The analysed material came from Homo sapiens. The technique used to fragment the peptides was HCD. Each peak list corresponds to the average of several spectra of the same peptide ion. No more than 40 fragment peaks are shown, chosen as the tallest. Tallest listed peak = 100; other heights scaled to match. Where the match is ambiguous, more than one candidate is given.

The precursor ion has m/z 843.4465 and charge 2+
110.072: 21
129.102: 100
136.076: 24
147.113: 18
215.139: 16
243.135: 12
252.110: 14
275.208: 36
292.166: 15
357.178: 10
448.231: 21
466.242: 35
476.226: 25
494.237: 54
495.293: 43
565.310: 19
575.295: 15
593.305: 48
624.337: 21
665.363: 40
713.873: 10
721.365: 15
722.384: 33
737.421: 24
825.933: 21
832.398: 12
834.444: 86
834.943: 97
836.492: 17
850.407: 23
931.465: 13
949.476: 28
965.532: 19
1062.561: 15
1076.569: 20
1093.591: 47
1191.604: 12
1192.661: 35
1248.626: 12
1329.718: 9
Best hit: ELNHVQEVLEGYKK (confidence 0.99)
Modifications: none
Monoisotopic mass: 1684.8784 Da
Explained intensity: 96%
Bond coverage: 12 of 13
Peak annotations:
m/z 147.113: y1
m/z 275.208: y2
m/z 495.293: y4
m/z 624.337: y5
m/z 737.421: y6
m/z 836.492: y7
m/z 965.532: y8
m/z 1093.591: y9
m/z 1192.661: y10
m/z 1329.718: y11
m/z 665.363: y11^2
m/z 722.384: y12^2
m/z 243.135: b2
m/z 357.178: b3
m/z 494.237: b4
m/z 593.305: b5
m/z 721.365: b6
m/z 850.407: b7
m/z 949.476: b8
m/z 1062.561: b9
m/z 1191.604: b10
m/z 1248.626: b11
m/z 129.102: y1-H2O
m/z 1076.569: y9-NH3
m/z 713.873: y12-NH3^2
m/z 476.226: b4-H2O
m/z 575.295: b5-H2O
m/z 832.398: b7-H2O
m/z 931.465: b8-H2O
m/z 215.139: a2
m/z 466.242: a4
m/z 565.310: a5
m/z 834.444: p-H2O^2
m/z 252.110: int(NH)
m/z 292.166: int(YK)
m/z 110.072: imm. H
m/z 136.076: imm. Y
m/z 834.943: p-H2O^2 isotope